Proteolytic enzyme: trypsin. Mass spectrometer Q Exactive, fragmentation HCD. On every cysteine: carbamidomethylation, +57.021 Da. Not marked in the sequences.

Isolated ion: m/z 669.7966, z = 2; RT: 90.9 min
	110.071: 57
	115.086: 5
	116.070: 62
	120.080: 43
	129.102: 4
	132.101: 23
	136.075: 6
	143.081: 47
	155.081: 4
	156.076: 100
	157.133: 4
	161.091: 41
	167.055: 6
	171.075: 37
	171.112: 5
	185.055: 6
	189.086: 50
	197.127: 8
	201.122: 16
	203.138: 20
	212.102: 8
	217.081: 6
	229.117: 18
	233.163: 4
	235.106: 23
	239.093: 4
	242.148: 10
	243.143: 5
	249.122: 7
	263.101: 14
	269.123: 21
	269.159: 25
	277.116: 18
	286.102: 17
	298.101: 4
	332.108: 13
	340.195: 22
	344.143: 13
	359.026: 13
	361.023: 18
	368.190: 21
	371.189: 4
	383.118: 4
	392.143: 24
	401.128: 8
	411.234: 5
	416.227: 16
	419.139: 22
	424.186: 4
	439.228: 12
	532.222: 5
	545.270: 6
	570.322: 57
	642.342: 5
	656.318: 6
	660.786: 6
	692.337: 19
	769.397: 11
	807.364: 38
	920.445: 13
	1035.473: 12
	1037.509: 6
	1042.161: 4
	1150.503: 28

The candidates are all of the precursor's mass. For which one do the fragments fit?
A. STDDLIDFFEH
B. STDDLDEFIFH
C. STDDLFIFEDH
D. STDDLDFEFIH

STDDLDFEFIH, listed as D. How many b and y ions match? 8 for A, 10 for B, 8 for C and 12 for D.

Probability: 0.99
Ion assignments: 156.076 -> y1 +H; 269.159 -> y2 +I; 416.227 -> y3 +F; 545.270 -> y4 +E; 692.337 -> y5 +F; 807.364 -> y6 +D; 920.445 -> y7 +L; 1035.473 -> y8 +D; 1150.503 -> y9 +D; 189.086 -> b2 +ST; 419.139 -> b4 +DD; 532.222 -> b5 +L; 171.075 -> b2-H2O; 286.102 -> b3-H2O; 401.128 -> b4-H2O; 161.091 -> a2; 660.786 -> p-H2O(2+); 201.122 -> int DL-CO; 217.081 -> int TD; 229.117 -> int DL; 235.106 -> int DF-CO; 249.122 -> int FE-CO; 263.101 -> int DF; 277.116 -> int FE; 332.108 -> int TDD; 344.143 -> int DDL; 392.143 -> int DFE; 424.186 -> int FEF; 110.071 -> immonium H; 120.080 -> immonium F